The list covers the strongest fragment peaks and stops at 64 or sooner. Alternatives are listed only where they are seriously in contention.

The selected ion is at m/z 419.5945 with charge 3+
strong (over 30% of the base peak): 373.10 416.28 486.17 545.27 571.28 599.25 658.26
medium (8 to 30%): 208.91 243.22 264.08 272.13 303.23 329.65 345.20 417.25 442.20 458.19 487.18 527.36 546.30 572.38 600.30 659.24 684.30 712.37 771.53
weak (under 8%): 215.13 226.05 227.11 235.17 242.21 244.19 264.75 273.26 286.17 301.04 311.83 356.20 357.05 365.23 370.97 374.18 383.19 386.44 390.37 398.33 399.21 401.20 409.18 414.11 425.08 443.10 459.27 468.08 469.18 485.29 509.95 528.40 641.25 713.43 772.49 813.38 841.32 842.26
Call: LKNELLEIKR as its M+1 isotope
ID confidence: 80%
Interpreted peaks: y3++ (208.91) | b2 (242.21) | b4++ (243.22) | y2-NH3 (286.17) | y2 (303.23) | y5++ (329.65) | y6++ (386.44) | y3-NH3 (399.21) | y3 (416.28) | y3 13C (417.25) | b4 (485.29) | y4-H2O (527.36) | y4 (545.27) | y4 13C (546.30) | y5 (658.26) | y5 13C (659.24) | y6 (771.53) | y6 13C (772.49)

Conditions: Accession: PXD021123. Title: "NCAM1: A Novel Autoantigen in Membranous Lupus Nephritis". Sample organism: Homo sapiens. Peptides were produced with trypsin as the protease. Acquired on Orbitrap Fusion Lumos. Expect fragment mass errors of up to 0.5 m/z.